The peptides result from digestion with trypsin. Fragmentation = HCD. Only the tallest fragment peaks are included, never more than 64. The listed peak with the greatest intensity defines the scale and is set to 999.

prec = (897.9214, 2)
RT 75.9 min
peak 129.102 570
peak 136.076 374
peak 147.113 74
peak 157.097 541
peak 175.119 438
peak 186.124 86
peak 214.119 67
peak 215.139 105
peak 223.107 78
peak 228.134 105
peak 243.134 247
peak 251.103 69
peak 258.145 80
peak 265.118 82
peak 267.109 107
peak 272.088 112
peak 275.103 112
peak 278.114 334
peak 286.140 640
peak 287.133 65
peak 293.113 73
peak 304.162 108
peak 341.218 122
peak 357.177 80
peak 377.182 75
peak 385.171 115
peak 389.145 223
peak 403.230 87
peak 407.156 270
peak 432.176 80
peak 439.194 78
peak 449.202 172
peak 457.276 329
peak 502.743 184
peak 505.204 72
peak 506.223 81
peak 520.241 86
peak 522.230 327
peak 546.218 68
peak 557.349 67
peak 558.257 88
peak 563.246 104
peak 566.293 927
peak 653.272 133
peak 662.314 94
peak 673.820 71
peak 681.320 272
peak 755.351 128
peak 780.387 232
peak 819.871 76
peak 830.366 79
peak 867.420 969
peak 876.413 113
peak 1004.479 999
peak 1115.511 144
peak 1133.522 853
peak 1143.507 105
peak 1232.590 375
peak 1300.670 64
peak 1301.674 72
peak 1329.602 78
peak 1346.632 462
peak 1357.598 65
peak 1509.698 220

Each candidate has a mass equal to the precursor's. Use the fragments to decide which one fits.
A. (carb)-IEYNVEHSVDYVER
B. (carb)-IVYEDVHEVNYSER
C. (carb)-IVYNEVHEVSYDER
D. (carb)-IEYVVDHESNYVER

Option A: (carb)-IEYNVEHSVDYVER.

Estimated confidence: confident, 99%
Ion assignments:
- y1+, 175.119
- y2+, 304.162
- y3+, 403.230
- y4+, 566.293
- y5+, 681.320
- y6+, 780.387
- y7+, 867.420
- y8+, 1004.479
- y8++, 502.743
- y9+, 1133.522
- y10+, 1232.590
- y11+, 1346.632
- y11++, 673.820
- y12+, 1509.698
- y12++, 755.351
- y13++, 819.871
- b1+, 157.097
- b2+, 286.140
- b3+, 449.202
- b4+, 563.246
- b5+, 662.314
- y2-NH3+, 287.133
- y9-H2O+, 1115.511
- y9-H2O++, 558.257
- y11-NH3+, 1329.602
- b4-NH3+, 546.218
- a1+, 129.102
- a2+, 258.145
- int. NV-CO, 186.124
- int. NV, 214.119
- int. EY-CO, 265.118
- int. EH, 267.109
- int. EY-H2O, 275.103
- int. YN, 278.114
- int. EY, 293.113
- int. YNV, 377.182
- int. EYN-H2O, 389.145
- int. EYN, 407.156
- int. HSVD, 439.194
- int. EYNV, 506.223
- Imm-Y, 136.076